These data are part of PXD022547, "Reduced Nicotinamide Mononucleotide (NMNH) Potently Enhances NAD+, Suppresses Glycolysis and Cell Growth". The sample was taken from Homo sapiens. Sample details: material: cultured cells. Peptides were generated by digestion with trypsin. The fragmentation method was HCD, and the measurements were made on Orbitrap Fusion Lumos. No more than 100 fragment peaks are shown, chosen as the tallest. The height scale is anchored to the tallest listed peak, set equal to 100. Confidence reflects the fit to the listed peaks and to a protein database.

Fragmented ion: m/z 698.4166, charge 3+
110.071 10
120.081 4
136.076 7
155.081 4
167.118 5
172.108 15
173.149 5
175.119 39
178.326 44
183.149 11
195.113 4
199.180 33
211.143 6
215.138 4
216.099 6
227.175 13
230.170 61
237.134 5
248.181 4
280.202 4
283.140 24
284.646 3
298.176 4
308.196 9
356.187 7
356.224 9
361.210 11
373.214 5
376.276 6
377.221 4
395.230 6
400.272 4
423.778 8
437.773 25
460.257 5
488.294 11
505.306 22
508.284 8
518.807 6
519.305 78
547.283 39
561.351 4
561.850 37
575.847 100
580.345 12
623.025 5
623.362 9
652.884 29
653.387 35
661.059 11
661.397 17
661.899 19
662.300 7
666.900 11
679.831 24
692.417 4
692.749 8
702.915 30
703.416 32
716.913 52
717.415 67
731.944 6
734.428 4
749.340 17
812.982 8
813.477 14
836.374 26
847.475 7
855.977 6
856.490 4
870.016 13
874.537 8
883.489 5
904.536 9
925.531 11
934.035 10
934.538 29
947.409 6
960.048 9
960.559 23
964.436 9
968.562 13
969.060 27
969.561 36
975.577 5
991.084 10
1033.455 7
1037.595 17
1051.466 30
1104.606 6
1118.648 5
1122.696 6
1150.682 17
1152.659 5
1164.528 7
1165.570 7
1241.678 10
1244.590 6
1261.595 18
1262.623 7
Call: LIELYK(+229.16)EAGISK(+229.16)DR, probability 99%
Molecular formula: C89[13C]8H163N21[15N]2O27
Precursor mass error: -0.9 ppm
Explained intensity: 22%
Source protein: Transaldolase (TALDO1, P37837)
Precursor neutral mass: 2092.228 Da
What each peak is: 175.119 (y1) | 734.428 (y4) | 904.536 (y6) | 975.577 (y7) | 488.294 (y7++) | 1104.606 (y8) | 812.982 (y10++) | 934.035 (y12++) | 623.025 (y12+++) | 227.175 (b2) | 356.224 (b3) | 1118.648 (b7) | 960.048 (b13++) | 717.415 (y4-NH3) | 925.531 (y12-NH3++) | 199.180 (a2) | 692.417 (prec-H2O+++) | 692.749 (prec-NH3+++) | 136.076 (Imm-Y) | 230.170 (intact tag) | 623.362 (y12+++ M+1) | 813.477 (y10++ M+1)